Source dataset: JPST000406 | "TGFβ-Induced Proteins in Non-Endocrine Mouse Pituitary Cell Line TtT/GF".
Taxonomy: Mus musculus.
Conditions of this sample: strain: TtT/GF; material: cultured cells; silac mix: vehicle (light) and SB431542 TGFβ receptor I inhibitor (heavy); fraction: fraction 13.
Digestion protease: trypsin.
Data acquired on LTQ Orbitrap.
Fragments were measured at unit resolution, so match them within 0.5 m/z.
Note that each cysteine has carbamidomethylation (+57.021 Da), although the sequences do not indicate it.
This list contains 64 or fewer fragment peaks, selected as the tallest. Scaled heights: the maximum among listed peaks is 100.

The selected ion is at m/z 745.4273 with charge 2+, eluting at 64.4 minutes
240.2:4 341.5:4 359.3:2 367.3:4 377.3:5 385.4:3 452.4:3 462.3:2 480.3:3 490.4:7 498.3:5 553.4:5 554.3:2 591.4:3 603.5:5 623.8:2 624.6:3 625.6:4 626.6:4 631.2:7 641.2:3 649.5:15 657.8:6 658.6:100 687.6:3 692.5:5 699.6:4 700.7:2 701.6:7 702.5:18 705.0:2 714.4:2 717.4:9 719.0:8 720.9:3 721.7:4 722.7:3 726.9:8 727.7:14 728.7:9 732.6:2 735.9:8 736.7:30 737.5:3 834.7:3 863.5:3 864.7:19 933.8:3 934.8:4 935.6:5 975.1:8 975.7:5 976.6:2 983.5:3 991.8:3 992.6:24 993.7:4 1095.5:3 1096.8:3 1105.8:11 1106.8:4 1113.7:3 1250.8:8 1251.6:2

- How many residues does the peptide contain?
  Number of residues: 13.

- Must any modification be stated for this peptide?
  Yes, it bears a heavy SILAC label on K13.

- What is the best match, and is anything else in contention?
  1) SSPLIQFNLLHSK(+6.02) (99%)

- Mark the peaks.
  240.2 = y2+ +SK(+6.02) | 377.3 = y3+ +H | 490.4 = y4+ +L | 603.5 = y5+ +L | 717.4 = y6+ +N | 864.7 = y7+ +F | 992.6 = y8+ +Q | 1105.8 = y9+ +I | 553.4 = y9++ | 658.6 = y11++ +PL | 385.4 = b4+ | 498.3 = b5+ +I | 626.6 = b6+ +Q | 1113.7 = b10+ | 1250.8 = b11+ +H | 699.6 = y6-H2O+ | 649.5 = y11-H2O++ | 367.3 = b4-H2O+ | 480.3 = b5-H2O+ | 736.7 = p-H2O++ | 993.7 = y8+ iso1 | 1106.8 = y9+ iso1 | 1251.6 = b11+ iso1